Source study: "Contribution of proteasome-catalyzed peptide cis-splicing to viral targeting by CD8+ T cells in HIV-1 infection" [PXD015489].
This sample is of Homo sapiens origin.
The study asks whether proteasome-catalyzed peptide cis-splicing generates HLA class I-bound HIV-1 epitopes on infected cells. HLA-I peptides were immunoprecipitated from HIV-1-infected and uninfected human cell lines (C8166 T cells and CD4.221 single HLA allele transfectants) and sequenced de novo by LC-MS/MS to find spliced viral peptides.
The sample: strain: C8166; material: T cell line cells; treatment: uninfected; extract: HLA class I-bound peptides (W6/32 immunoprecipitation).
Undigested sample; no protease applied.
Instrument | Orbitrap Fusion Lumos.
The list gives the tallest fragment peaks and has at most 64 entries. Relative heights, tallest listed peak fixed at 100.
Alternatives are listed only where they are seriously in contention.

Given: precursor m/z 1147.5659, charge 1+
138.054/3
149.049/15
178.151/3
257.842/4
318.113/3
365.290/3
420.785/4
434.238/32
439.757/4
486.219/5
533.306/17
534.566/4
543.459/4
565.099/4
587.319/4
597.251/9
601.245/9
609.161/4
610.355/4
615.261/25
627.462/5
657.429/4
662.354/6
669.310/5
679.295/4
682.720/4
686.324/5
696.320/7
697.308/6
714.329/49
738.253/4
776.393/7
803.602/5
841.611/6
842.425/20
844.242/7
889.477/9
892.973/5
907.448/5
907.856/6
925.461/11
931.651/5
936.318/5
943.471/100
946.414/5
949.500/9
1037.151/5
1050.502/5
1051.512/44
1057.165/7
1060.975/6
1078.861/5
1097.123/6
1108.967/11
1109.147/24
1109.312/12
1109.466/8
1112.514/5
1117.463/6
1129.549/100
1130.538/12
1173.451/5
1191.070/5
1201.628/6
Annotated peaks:
m/z 434.238: y3
m/z 533.306: y4
m/z 662.354: y5
m/z 776.393: y6
m/z 889.477: y7
m/z 486.219: b4
m/z 615.261: b5
m/z 714.329: b6
m/z 842.425: b7
m/z 943.471: b8
m/z 597.251: b5-H2O
m/z 696.320: b6-H2O
m/z 697.308: b6-NH3
m/z 925.461: b8-H2O
m/z 1129.549: precursor-H2O
m/z 1130.538: precursor-NH3
Rank 1: EEINEVKTW
Match confidence: 0.99
Close rivals: nothing close
Molecular formula: C51H78N12O18
Precursor mass error: +2.5 ppm
Cleavages seen: 7 of 8
Taxon: Homo sapiens
Precursor neutral mass: 1146.559 Da
Order not shown by the fragments: none